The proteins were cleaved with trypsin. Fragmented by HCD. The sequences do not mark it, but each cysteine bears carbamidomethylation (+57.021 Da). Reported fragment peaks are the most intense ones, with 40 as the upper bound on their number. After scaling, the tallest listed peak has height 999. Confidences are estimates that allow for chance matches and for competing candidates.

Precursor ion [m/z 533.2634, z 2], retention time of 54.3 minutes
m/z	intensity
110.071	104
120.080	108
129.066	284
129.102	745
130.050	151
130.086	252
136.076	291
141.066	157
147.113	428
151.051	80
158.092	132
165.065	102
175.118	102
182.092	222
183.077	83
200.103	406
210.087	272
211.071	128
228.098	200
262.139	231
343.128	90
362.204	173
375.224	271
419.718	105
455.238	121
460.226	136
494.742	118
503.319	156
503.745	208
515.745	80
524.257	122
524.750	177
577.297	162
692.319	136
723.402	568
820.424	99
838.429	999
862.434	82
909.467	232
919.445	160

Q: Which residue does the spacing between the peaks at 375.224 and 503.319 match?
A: The gap is 128.095, which matches lysine (K), residue mass 128.095.

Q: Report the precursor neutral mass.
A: Result 1064.512 Da; calc: (m/z − 1.00728) × 2.

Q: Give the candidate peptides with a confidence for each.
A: (+42.01)-NADGYKLDK (near certain)

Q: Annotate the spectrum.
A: 147.11 y1+; 262.14 y2+; 375.22 y3+; 503.32 y4+; 723.40 y6+; 362.20 y6++; 838.43 y7+; 419.72 y7++; 909.47 y8+; 455.24 y8++; 228.10 b2+; 343.13 b3+; 129.10 y1-H2O+; 130.09 y1-NH3+; 820.42 y7-H2O+; 210.09 b2-H2O+; 211.07 b2-NH3+; 129.07 a1+; 200.10 a2+; 524.26 prec-H2O++; 524.75 prec-NH3++; 136.08 imm(Y)

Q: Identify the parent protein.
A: Eukaryotic translation initiation factor 3 subunit B (EIF3B, P55884), residues 249 to 257.

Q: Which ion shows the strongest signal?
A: It is y7+ at m/z 838.429: the last 7 residues (DGYKLDK), charge 1+.

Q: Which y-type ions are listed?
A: y1, y2, y3, y4, y6, y7 and y8.

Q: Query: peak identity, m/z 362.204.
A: What appears at m/z 362.204 is y6++, namely the last 6 residues (GYKLDK), charge 2+.